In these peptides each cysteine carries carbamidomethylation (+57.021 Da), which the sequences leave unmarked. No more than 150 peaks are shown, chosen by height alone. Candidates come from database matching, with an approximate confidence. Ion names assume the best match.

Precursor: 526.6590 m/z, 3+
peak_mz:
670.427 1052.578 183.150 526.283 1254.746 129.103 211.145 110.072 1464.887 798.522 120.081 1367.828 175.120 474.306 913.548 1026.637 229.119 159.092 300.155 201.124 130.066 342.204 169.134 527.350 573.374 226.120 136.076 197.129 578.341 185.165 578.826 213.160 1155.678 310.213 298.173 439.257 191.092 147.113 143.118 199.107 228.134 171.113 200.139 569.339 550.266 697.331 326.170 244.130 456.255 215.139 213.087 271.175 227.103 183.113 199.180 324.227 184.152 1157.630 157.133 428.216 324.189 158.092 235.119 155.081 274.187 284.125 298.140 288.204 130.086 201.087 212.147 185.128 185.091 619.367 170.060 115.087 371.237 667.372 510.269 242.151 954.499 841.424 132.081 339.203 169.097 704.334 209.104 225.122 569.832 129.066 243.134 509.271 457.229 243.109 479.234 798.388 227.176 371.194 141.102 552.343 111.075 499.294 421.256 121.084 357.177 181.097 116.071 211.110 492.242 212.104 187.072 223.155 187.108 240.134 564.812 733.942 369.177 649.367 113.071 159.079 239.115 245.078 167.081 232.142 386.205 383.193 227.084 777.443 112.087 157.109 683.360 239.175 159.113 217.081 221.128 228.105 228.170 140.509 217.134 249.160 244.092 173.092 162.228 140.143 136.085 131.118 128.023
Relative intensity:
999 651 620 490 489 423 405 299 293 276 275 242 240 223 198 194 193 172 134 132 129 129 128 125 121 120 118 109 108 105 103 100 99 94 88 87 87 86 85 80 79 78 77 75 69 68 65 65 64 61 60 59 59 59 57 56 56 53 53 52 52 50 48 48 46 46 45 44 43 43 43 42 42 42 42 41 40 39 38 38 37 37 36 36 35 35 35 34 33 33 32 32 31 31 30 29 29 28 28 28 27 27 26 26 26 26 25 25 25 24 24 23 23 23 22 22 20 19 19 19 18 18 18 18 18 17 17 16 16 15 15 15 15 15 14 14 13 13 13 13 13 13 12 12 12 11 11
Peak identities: 175.120: y1 +R, 288.204: y2 +L, 474.306: y4 +SV, 573.374: y5 +V, 670.427: y6 +P, 798.522: y7 +K, 913.548: y8 +D, 1026.637: y9 +L, 1155.678: y10 +E, 578.341: y10^2+, 1254.746: y11 +V, 1367.828: y12 +I, 1464.887: y13 +P, 211.145: b2 +LP, 324.227: b3 +I, 552.343: b5 +VE, 157.109: y1-H2O, 158.092: y1-NH3, 271.175: y2-NH3, 569.339: y10-H2O^2+, 569.832: y10-NH3^2+, 619.367: y11-NH3^2+, 183.150: a2, 159.113: internal VS-CO, 169.097: internal VS-H2O, 169.134: internal PV-CO, 185.165: internal IV-CO, 187.108: internal VS, 197.129: internal PV, 201.124: internal VE-CO, 211.110: internal VE-H2O, 213.160: internal IV, 215.139: internal EL-CO, 225.122: internal EL-H2O, 229.119: internal VE, 243.134: internal EL, 244.130: internal DK, 310.213: internal PIV, 342.204: internal IVE, 439.257: internal PIVE, 457.229: internal VELD, 667.372: internal PIVELD, 112.087: immonium R-NH3, 184.152: a2 M+1, 212.147: b2 M+1
Possible peptides:
1) LPIVELDKPVSVLR: 99%
Modified residues: none | Formula: C73H128N18O20 | Error: -0.0 ppm | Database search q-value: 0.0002 | Source protein: RNA methyltransferase (SRIMR7_09785, A0ABY3Z1S0) | Organism: Streptomyces rimosus | Neutral mass: 1576.955 Da | Order not shown by the fragments: S11-V12

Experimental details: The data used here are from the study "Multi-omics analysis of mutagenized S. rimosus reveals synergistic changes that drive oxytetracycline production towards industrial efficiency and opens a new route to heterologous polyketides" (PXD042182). The biological source of the sample is Streptomyces rimosus subsp. rimosus. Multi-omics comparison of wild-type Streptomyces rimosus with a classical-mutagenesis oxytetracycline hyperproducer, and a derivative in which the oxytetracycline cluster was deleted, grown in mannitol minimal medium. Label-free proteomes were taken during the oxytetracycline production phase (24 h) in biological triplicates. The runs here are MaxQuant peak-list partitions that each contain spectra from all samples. Experimental condition: material: cells. The peptides result from digestion with trypsin. The instrument in this experiment was Q Exactive HF. Charge deconvolution was applied to those fragments whose charge was readable.